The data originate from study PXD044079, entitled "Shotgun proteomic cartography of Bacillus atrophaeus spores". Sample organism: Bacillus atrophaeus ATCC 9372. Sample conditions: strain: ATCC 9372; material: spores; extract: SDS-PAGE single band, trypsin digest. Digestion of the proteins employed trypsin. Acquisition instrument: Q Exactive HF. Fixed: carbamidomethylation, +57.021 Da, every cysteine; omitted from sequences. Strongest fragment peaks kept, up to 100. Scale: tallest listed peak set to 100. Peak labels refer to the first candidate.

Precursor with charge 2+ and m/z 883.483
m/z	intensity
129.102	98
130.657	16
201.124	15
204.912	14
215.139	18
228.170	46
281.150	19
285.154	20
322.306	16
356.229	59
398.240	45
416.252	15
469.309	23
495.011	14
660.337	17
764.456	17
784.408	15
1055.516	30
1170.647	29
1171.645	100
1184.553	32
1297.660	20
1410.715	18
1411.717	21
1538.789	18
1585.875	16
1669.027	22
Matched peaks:
ion	m/z
y2 +VY	281.150
y9	1055.516
y10 +E	1184.553
y11 +L	1297.660
y12 +I	1410.715
y13 +Q	1538.789
b2 +VK	228.170
b3 +Q	356.229
b4 +I	469.309
b7-NH3++	398.240
int TI	215.139
int KTSV	416.252
y12 isotope	1411.717
Candidates, best first:
* VKQILETIDEKTSVY (fairly confident, 90%)
Mods: none
Molecular formula: C79H132N18O27
Theoretical neutral mass: 1764.9509 Da
Share of listed intensity explained: 47%
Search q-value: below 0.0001
Precursor neutral mass: 1764.951 Da
Residues whose order the peaks leave open: V1-K2, T7-S13, V14-Y15